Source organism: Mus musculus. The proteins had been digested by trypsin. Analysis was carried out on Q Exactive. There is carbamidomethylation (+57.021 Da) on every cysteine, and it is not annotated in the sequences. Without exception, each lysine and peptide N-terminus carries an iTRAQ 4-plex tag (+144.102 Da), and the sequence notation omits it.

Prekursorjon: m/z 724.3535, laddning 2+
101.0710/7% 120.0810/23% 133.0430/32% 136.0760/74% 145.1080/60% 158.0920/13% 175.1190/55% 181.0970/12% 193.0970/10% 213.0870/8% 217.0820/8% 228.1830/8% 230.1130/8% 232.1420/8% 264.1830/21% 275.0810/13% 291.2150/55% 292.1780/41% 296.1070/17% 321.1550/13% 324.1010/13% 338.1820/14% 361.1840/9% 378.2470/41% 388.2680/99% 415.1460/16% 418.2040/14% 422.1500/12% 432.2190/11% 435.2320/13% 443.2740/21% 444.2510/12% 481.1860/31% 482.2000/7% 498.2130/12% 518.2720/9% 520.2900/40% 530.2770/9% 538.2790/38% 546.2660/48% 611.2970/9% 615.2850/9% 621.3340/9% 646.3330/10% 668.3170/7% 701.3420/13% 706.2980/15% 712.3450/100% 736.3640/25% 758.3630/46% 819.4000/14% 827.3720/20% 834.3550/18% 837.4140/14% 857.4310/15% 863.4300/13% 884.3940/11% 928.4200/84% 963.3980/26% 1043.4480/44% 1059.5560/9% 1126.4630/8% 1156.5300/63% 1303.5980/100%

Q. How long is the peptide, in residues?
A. It contains 10 residues.

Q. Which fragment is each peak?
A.
mz,ion
175.1190,y(1)
338.1820,y(2)
498.2130,y(3)
611.2970,y(4)
712.3450,y(5)
827.3720,y(6)
928.4200,y(7)
1043.4480,y(8)
1156.5300,y(9)
292.1780,b(1)
520.2900,b(3)
621.3340,b(4)
736.3640,b(5)
837.4140,b(6)
158.0920,y(1)-NH3
321.1550,y(2)-NH3
481.1860,y(3)-NH3
819.4000,b(6)-H2O
264.1830,a(1)
217.0820,internal-DT
296.1070,internal-CY-CO
324.1010,internal-CY
120.0810,imm F
133.0430,imm C(cam)
136.0760,imm Y
145.1080,intact tag

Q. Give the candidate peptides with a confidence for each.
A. FLDTDTICYR
Confidence in the match: 99%

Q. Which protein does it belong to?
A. ATP synthase mitochondrial F1 complex assembly factor 2 (Atpaf2, Q91YY4), residues 134 to 143.

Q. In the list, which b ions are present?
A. b1, b3, b4, b5 and b6.

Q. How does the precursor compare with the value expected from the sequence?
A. The calculated value is m/z 724.3540, and the resulting error is -0.7 ppm.

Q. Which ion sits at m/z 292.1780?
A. m/z: 292.1780 | Ion: b(1) | Description: the first residue (F), charge 1+